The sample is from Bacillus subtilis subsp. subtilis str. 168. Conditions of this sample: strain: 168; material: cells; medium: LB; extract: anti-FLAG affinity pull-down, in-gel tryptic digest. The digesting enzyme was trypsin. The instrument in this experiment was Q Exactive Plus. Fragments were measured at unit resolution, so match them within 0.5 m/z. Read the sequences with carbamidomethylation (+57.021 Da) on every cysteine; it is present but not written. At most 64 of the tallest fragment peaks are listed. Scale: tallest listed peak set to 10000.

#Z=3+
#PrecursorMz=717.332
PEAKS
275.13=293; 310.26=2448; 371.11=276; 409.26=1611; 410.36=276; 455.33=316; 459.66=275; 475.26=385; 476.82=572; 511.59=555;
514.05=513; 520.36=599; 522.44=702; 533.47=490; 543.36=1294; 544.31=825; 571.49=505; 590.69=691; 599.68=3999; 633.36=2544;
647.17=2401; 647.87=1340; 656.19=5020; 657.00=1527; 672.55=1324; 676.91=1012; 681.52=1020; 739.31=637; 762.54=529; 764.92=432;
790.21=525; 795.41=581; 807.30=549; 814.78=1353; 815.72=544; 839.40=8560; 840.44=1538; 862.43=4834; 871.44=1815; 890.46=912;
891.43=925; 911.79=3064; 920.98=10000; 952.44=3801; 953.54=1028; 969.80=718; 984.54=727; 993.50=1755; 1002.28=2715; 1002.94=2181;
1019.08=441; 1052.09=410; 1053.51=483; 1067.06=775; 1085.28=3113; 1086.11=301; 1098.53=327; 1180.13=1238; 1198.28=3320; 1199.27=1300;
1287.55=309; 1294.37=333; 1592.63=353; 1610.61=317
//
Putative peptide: ELQDM(ox)SSYDLLDDSIVYK, probability 0.99
Calculated monoisotopic mass: 2148.9773 Da
Intensity explained: 77%
Cleavages seen: 10 of 17
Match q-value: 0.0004
Protein: DNA integrity scanning protein DisA (disA, P37573)
Residues: 258-275
Marked peaks:
310.26	y2
371.11	b3
409.26	y3
410.36	y3 isotope
476.82	y8^2+
522.44	y4
533.47	y9^2+
543.36	b9^2+
599.68	b10^2+
633.36	b5
647.17	b11-18^2+
656.19	b11^2+
672.55	y11^2+
790.21	b7-17
807.30	b7
814.78	b14^2+
839.40	y7
840.44	y7 isotope
862.43	b15-18^2+
871.44	b15^2+
890.46	y15^2+
911.79	b16-18^2+
920.98	b16^2+
952.44	y8
953.54	y8 isotope
993.50	b17-18^2+
1002.94	b17^2+
1085.28	b9
1086.11	b9 isotope
1198.28	b10
1199.27	b10 isotope
1610.61	b14-18